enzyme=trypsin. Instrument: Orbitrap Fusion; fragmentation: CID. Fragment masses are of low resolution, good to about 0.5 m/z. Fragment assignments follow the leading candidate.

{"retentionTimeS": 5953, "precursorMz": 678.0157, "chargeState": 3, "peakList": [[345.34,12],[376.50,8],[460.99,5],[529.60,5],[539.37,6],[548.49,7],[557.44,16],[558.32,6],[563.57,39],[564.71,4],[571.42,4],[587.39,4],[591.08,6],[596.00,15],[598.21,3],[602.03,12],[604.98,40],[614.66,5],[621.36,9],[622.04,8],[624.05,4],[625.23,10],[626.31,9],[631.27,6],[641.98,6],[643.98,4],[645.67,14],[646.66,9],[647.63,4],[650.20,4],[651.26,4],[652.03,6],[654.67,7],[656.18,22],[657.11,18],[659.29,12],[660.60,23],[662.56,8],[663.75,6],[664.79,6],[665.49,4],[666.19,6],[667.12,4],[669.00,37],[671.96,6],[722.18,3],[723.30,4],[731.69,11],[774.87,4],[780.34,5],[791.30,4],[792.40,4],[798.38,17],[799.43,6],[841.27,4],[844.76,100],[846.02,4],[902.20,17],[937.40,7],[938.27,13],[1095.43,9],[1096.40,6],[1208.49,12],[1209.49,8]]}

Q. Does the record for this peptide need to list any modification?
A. Yes. Present: a TMT 6/10/11-plex tag on K17.

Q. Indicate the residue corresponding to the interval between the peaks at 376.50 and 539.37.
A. Observed difference: 162.87. Matching residue: tyrosine (Y). Residue mass: 163.06.

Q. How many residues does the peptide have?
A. The peptide has 17 residues.

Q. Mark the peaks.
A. b4 at 345.34 | y1 at 376.50 | y2 at 539.37 | y13+++ at 563.57 | b6 at 571.42 | y14+++ at 602.03 | b12++ at 604.98 | y9++ at 621.36 | y11++ at 731.69 | b8 at 791.30 | y13++ at 844.76 | y14++ at 902.20 | y15++ at 937.40

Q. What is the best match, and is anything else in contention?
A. {"SAADPEGYLAHPVNAYK(+229.16)": 0.99}

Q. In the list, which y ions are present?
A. y1, y2, y9, y11, y13, y14 and y15.

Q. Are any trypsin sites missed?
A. Zero missed sites.

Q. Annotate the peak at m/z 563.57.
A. m/z 563.57 represents y13+++, namely the last 13 residues (PEGYLAHPVNAYK), charge 3+.

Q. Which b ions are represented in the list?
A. b4, b6, b8 and b12.